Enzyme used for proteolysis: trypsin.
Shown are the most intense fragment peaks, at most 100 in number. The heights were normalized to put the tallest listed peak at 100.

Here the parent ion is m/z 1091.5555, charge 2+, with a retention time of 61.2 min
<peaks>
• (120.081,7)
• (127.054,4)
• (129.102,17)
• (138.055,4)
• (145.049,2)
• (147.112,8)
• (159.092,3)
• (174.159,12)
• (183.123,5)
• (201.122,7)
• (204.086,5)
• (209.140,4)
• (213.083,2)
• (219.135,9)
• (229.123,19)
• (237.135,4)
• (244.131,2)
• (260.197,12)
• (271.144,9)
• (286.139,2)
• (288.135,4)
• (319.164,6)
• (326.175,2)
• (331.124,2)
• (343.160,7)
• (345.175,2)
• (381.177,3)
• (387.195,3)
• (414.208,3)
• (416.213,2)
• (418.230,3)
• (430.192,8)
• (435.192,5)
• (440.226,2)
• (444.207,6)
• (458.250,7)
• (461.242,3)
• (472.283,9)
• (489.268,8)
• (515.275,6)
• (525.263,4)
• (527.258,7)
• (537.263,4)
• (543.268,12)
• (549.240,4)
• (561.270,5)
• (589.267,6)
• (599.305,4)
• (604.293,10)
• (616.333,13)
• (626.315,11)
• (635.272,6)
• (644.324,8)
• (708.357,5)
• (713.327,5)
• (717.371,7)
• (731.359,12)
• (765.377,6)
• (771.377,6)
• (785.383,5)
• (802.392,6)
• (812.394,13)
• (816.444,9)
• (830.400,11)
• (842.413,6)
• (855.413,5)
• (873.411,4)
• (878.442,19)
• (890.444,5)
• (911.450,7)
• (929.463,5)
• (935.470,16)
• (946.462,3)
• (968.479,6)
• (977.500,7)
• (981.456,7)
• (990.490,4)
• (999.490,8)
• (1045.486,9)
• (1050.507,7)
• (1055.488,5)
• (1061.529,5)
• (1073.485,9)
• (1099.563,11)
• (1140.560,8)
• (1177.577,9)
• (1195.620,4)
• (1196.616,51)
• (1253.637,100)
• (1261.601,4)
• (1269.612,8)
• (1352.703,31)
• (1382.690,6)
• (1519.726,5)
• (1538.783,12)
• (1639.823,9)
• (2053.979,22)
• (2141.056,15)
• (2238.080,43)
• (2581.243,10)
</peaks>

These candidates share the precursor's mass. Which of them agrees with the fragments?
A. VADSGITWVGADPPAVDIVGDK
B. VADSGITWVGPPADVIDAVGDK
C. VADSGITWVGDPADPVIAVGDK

B, that is, VADSGITWVGPPADVIDAVGDK. Count of matched b and y ions: 16 for A, 19 for B and 16 for C.

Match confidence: 98%
What each peak is: y13 (1253.637); y12 (1196.616); y14 (1352.703); y1-H2O (129.102); b8-H2O (812.394); a7 (616.333); y15 (1538.783); b6 (543.268); y11 (1099.563); b8 (830.400); b7-H2O (626.315); y6 (604.293); y16 (1639.823); y8 (816.444); b5 (430.192); y5 (489.268); b7 (644.324); y1 (147.112); internal DAVG (343.160); b9-H2O (911.450); y7 (717.371); b10-H2O (968.479); y3 (319.164); b9 (929.463); b6-H2O (525.263); internal TW (288.135); y4 (418.230); imm(W) (159.092); internal PPAD (381.177); internal WVGP (440.226); b3 (286.139); y2-H2O (244.131); internal ADSG (331.124)